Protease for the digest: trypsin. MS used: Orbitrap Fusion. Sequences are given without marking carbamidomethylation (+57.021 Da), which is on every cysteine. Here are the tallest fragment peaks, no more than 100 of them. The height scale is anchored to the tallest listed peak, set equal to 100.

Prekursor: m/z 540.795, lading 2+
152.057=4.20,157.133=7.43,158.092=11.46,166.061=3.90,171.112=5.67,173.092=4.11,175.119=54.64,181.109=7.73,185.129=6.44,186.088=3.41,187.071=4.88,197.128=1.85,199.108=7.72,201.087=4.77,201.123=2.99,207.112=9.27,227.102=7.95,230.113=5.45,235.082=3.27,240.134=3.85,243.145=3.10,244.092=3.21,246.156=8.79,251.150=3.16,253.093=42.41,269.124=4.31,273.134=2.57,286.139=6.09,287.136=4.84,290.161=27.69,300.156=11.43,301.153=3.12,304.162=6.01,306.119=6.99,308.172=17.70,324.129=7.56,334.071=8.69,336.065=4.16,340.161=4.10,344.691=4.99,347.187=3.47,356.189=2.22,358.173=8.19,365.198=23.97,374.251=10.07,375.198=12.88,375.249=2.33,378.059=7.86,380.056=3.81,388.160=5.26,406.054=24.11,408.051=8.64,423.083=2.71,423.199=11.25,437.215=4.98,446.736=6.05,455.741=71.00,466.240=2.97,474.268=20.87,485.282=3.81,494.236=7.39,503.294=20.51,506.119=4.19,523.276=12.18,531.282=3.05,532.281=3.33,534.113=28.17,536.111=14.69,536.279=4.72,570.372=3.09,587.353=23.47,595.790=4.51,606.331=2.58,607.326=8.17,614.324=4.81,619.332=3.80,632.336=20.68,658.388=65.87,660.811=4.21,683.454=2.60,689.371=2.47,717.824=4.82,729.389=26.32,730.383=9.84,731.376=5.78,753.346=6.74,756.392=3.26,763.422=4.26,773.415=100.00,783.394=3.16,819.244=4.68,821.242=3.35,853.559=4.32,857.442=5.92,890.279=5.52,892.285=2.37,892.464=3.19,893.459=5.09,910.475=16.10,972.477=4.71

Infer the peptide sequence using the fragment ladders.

The precursor's neutral mass is 1079.575 Da, given m/z 540.795 and charge 2+.

The y ions, taken from the C-terminus, build up from water plus a proton (19.018):
y1 175.119: +156.101 = R
y2 304.162: +129.043 = E
y3 375.198: +71.036 = A
y4 474.268: +99.070 = V
y5 587.353: +113.085 = L/I
y6 658.388: +71.035 = A
y7 773.415: +115.027 = D
y8 910.475: +137.060 = H
From the final y ion to the whole peptide (MH+): 170.11 = perhaps A + V, or G + L/I (order unknown)

b ladder from the N-terminus, baseline proton = 1.007:
b2 171.112: +170.105 = perhaps A + V, or G + L/I (order unknown)
b3 308.172: +137.060 = H
b4 423.199: +115.027 = D
b5 494.236: +71.037 = A
b6 607.326: +113.090 = L/I

These steps get as far as <170.105>HDALVAER, leaving the gaps open. L is written for L/I.

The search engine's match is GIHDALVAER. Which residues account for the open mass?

Gap 170.105 -> GI (170.106)
Its calculated mass is 1079.572 Da, and the precursor gives 1079.575.

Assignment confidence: 99%
Peak annotations:
internal-AL-CO	157.133
y(1)-NH3	158.092
b(2)	171.112
internal-AE-CO	173.092
y(1)	175.119
internal-AL	185.129
internal-DA	187.071
internal-AE	201.087
internal-IH	251.150
internal-HD	253.093
y(2)-NH3	287.136
b(3)-H2O	290.161
internal-DAL	300.156
y(2)	304.162
b(3)	308.172
internal-HDA	324.129
b(7)-H2O²⁺	344.691
y(3)-NH3	358.173
y(3)	375.198
b(4)	423.199
internal-IHDA	437.215
y(8)-H2O²⁺	446.736
y(8)²⁺	455.741
a(5)	466.240
y(4)	474.268
b(5)	494.236
precursor-NH3²⁺	532.281
y(5)	587.353
b(6)	607.326
y(6)	658.388
y(7)-NH3	756.392
y(7)	773.415
y(8)-H2O	892.464
y(8)	910.475